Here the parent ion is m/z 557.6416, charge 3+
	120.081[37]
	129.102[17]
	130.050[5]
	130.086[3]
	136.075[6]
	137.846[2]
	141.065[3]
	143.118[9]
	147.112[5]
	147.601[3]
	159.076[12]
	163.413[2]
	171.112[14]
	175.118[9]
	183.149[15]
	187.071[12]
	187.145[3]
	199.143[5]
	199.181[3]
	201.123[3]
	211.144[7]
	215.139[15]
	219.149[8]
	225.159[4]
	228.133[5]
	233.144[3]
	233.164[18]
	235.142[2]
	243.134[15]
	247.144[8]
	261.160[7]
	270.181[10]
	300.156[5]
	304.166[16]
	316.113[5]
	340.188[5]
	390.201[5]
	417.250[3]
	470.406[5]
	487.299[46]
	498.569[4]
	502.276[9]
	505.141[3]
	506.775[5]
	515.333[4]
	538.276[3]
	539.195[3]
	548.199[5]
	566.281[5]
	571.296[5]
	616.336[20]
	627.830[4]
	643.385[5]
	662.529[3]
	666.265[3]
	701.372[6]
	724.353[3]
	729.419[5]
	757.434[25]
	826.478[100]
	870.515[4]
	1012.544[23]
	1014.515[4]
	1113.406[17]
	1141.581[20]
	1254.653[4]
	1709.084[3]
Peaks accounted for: [(147.112, "y1"), (487.299, "y4"), (616.336, "y5"), (729.419, "y6"), (826.478, "y7"), (1012.544, "y9"), (506.775, "y9 2+"), (1141.581, "y10"), (571.296, "y10 2+"), (1254.653, "y11"), (627.830, "y11 2+"), (701.372, "y12 2+"), (171.112, "b2"), (270.181, "b3"), (417.250, "b4"), (129.102, "y1-H2O"), (130.086, "y1-NH3"), (143.118, "a2"), (159.076, "int(EG-CO)"), (183.149, "int(PI-CO)"), (187.071, "int(EG)"), (211.144, "int(PI)"), (215.139, "int(IE-CO)"), (219.149, "int(VF-CO)"), (233.164, "int(FI-CO)"), (243.134, "int(IE)"), (247.144, "int(VF)"), (261.160, "int(FI)"), (300.156, "int(IEG)"), (304.166, "int(GVF)"), (316.113, "int(EGE)"), (340.188, "int(EPI)"), (390.201, "int(FIE)"), (120.081, "imm F")]
Sequences that fit:
- IGVFIEGEPIEPSRK: confident
Molecular formula: C76H123N19O23
Calculated monoisotopic mass: 1669.9039 Da
Precursor mass error: -0.6 ppm
Share of listed intensity explained: 75%
Cleavages seen: 10 of 14
Precursor neutral mass: 1669.903 Da
Stretches of unproven order: I1-G2, G7-E8, P12-R14

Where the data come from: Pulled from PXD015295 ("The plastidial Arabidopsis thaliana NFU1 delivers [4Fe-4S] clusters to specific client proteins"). Organism(s): Arabidopsis thaliana. Sample conditions: material: seedlings; time: 14 days; extract: anti-GFP co-immunoprecipitate. Proteolysis was carried out with trypsin. Mass spectrometer used: Q Exactive. The peak lists were processed by MaxQuant, which moves fragments of known charge to their 1+ m/z.